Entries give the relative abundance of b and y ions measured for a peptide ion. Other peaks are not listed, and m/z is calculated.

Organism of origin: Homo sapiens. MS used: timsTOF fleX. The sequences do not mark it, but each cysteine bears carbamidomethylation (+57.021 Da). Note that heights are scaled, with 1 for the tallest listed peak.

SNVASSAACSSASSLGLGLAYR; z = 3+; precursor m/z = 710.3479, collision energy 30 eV
mz=301.151, y=0.263, assignment=b3;
mz=338.182, y=0.342, assignment=y2;
mz=372.188, y=0.415, assignment=b4;
mz=375.219, y=0.839, assignment=y7²⁺;
mz=409.219, y=0.229, assignment=y3;
mz=475.277, y=0.366, assignment=y9²⁺;
mz=518.793, y=0.488, assignment=y10²⁺;
mz=522.303, y=0.312, assignment=y4;
mz=554.311, y=0.234, assignment=y11²⁺;
mz=579.325, y=0.912, assignment=y5;
mz=617.289, y=0.332, assignment=b7;
mz=688.326, y=0.302, assignment=b8;
mz=692.409, y=0.249, assignment=y6;
mz=749.430, y=1.000, assignment=y7;
mz=862.515, y=0.044, assignment=y8;
mz=914.947, y=0.361, assignment=y19²⁺;
mz=935.389, y=0.200, assignment=b10;
mz=949.547, y=0.229, assignment=y9;
mz=1022.421, y=0.044, assignment=b11;
mz=1036.579, y=0.307, assignment=y10;
mz=1107.616, y=0.375, assignment=y11;
mz=1194.648, y=0.132, assignment=y12;
mz=1267.522, y=0.244, assignment=b14;
mz=1281.680, y=0.049, assignment=y13;
mz=1437.627, y=0.049, assignment=b16

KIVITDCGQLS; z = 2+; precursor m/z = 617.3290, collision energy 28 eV
mz=341.255, y=1.000, assignment=b3;
mz=347.193, y=0.531, assignment=y3;
mz=454.339, y=0.584, assignment=b4;
mz=555.386, y=0.203, assignment=b5;
mz=564.245, y=0.646, assignment=y5;
mz=670.413, y=0.283, assignment=b6;
mz=679.272, y=0.381, assignment=y6;
mz=780.319, y=0.726, assignment=y7;
mz=830.444, y=0.487, assignment=b7;
mz=887.466, y=0.451, assignment=b8;
mz=893.403, y=0.655, assignment=y8;
mz=992.472, y=0.513, assignment=y9;
mz=1015.524, y=0.796, assignment=b9

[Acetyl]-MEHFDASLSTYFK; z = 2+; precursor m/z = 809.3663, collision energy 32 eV
mz=294.181, y=0.620, assignment=y2;
mz=440.160, y=1.000, assignment=b3;
mz=587.228, y=0.628, assignment=b4;
mz=645.324, y=0.655, assignment=y5;
mz=702.255, y=0.708, assignment=b5;
mz=773.292, y=0.381, assignment=b6;
mz=860.324, y=0.398, assignment=b7;
mz=916.477, y=0.602, assignment=y8;
mz=1031.504, y=0.478, assignment=y9;
mz=1324.551, y=0.080, assignment=b11

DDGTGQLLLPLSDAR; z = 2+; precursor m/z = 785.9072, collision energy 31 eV
mz=246.156, y=0.305, assignment=y2;
mz=389.130, y=0.305, assignment=b4;
mz=446.152, y=0.257, assignment=b5;
mz=574.210, y=0.590, assignment=b6;
mz=658.352, y=1.000, assignment=y6;
mz=687.294, y=0.190, assignment=b7;
mz=771.436, y=0.428, assignment=y7;
mz=800.378, y=0.257, assignment=b8;
mz=884.520, y=0.262, assignment=y8;
mz=913.463, y=0.109, assignment=b9;
mz=997.604, y=0.195, assignment=y9;
mz=1123.599, y=0.133, assignment=b11;
mz=1125.663, y=0.062, assignment=y10

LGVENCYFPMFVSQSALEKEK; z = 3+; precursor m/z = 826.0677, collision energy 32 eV
mz=399.224, y=0.487, assignment=b4;
mz=646.377, y=0.151, assignment=y5;
mz=717.414, y=1.000, assignment=y6;
mz=747.387, y=0.605, assignment=y13²⁺;
mz=804.446, y=0.504, assignment=y7;
mz=820.921, y=0.790, assignment=y14²⁺;
mz=836.361, y=0.277, assignment=b7;
mz=902.453, y=0.504, assignment=y15²⁺;
mz=983.429, y=0.529, assignment=b8;
mz=1104.011, y=0.445, assignment=y18²⁺;
mz=1182.056, y=0.513, assignment=y20²⁺;
mz=1265.674, y=0.370, assignment=y11

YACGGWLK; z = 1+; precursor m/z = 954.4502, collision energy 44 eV
mz=446.276, y=1.000, assignment=y3;
mz=560.319, y=0.416, assignment=y5;
mz=695.261, y=0.460, assignment=b6;
mz=720.350, y=0.319, assignment=y6;
mz=808.345, y=0.407, assignment=b7

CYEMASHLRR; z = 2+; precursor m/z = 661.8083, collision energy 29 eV
mz=453.144, y=0.938, assignment=b3;
mz=584.184, y=0.413, assignment=b4;
mz=655.221, y=1.000, assignment=b5;
mz=668.395, y=0.375, assignment=y5;
mz=739.432, y=0.387, assignment=y6;
mz=1148.498, y=0.112, assignment=b9

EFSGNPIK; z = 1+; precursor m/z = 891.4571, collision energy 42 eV
mz=357.250, y=0.794, assignment=y3;
mz=364.150, y=0.843, assignment=b3;
mz=421.172, y=0.088, assignment=b4;
mz=471.293, y=1.000, assignment=y4;
mz=535.215, y=0.471, assignment=b5;
mz=615.346, y=0.235, assignment=y6;
mz=632.267, y=0.206, assignment=b6;
mz=745.352, y=0.569, assignment=b7

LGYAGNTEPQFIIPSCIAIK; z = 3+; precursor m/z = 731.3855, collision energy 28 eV
mz=334.176, y=0.085, assignment=b3;
mz=394.720, y=0.123, assignment=y7²⁺;
mz=405.213, y=0.038, assignment=b4;
mz=451.262, y=0.121, assignment=y8²⁺;
mz=576.278, y=0.078, assignment=b6;
mz=581.339, y=0.157, assignment=y10²⁺;
mz=604.349, y=0.084, assignment=y5;
mz=677.325, y=0.044, assignment=b7;
mz=691.381, y=0.082, assignment=y6;
mz=693.894, y=0.134, assignment=y12²⁺;
mz=788.433, y=1.000, assignment=y7;
mz=806.368, y=0.078, assignment=b8;
mz=901.518, y=0.187, assignment=y8;
mz=903.421, y=0.088, assignment=b9;
mz=1014.602, y=0.050, assignment=y9;
mz=1031.479, y=0.124, assignment=b10;
mz=1040.033, y=0.077, assignment=y19²⁺;
mz=1161.670, y=0.024, assignment=y10;
mz=1178.548, y=0.125, assignment=b11;
mz=1291.632, y=0.056, assignment=b12;
mz=1404.716, y=0.087, assignment=b13

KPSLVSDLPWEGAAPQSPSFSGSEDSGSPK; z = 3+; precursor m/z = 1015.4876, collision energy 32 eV
mz=690.862, y=0.546, assignment=b13²⁺;
mz=719.321, y=0.192, assignment=y7;
mz=726.380, y=0.560, assignment=b14²⁺;
mz=727.398, y=0.525, assignment=b7;
mz=774.906, y=0.532, assignment=b15²⁺;
mz=797.355, y=0.340, assignment=y16²⁺;
mz=832.874, y=1.000, assignment=y17²⁺;
mz=838.936, y=0.475, assignment=b16²⁺;
mz=882.452, y=0.369, assignment=b17²⁺;
mz=930.978, y=0.631, assignment=b18²⁺;
mz=1120.055, y=0.340, assignment=b22²⁺;
mz=1285.606, y=0.248, assignment=b25²⁺;
mz=1451.753, y=0.426, assignment=b14

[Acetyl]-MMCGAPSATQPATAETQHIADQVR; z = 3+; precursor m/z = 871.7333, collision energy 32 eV
mz=305.099, y=0.185, assignment=b2;
mz=402.246, y=0.079, assignment=y3;
mz=465.129, y=0.162, assignment=b3;
mz=517.273, y=0.063, assignment=y4;
mz=522.151, y=0.598, assignment=b4;
mz=593.188, y=0.503, assignment=b5;
mz=690.241, y=0.120, assignment=b6;
mz=701.394, y=0.106, assignment=y6;
mz=768.892, y=0.110, assignment=y14²⁺;
mz=777.273, y=0.067, assignment=b7;
mz=832.921, y=0.036, assignment=y15²⁺;
mz=838.453, y=0.062, assignment=y7;
mz=848.310, y=0.107, assignment=b8;
mz=883.445, y=0.196, assignment=y16²⁺;
mz=918.964, y=0.089, assignment=y17²⁺;
mz=949.358, y=0.059, assignment=b9;
mz=962.480, y=0.096, assignment=y18²⁺;
mz=1011.006, y=1.000, assignment=y19²⁺;
mz=1013.445, y=0.013, assignment=b19²⁺;
mz=1046.525, y=0.142, assignment=y20²⁺;
mz=1075.035, y=0.140, assignment=y21²⁺;
mz=1077.416, y=0.113, assignment=b10;
mz=1155.051, y=0.083, assignment=y22²⁺;
mz=1220.571, y=0.096, assignment=y23²⁺;
mz=1267.639, y=0.063, assignment=y11;
mz=1439.724, y=0.049, assignment=y13;
mz=1536.776, y=0.076, assignment=y14